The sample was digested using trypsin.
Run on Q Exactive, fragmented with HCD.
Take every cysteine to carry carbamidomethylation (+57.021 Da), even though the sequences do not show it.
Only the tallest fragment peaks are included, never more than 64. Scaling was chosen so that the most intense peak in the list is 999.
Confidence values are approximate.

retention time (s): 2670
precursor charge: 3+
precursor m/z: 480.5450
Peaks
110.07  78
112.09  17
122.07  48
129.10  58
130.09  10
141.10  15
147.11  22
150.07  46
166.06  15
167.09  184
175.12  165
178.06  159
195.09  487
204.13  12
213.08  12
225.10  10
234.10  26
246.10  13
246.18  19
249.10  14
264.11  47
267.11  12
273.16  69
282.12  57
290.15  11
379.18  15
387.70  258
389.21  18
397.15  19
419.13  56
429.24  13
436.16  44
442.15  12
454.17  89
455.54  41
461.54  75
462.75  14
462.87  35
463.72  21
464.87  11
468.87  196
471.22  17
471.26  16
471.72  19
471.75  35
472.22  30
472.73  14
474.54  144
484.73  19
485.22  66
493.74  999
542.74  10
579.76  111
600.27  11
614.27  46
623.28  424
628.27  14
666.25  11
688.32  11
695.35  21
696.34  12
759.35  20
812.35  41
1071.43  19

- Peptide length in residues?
  It contains 13 residues.

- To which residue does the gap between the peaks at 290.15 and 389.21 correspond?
  Observed 99.06, residue mass 99.07, matched to valine (V).

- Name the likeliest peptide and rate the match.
  GHSGDPDNDRVDR
Estimated probability: 0.90

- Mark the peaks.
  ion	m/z
immonium H	110.07
immonium R-NH3	112.09
a2	167.09
y1	175.12
b2	195.09
internal HS	225.10
b3-H2O	264.11
b6-H2O++	267.11
y4++	273.16
b3	282.12
y2	290.15
y6-NH3++	379.18
y6++	387.70
y3	389.21
internal HSGD	397.15
b5-H2O	436.16
internal DPDN	442.15
b5	454.17
y12+++	461.54
precursor-H2O+++	474.54
y8-H2O++	484.73
y8-NH3++	485.22
y8++	493.74
y9-NH3++	542.74
y10++	579.76
y11-H2O++	614.27
y11++	623.28
b7	666.25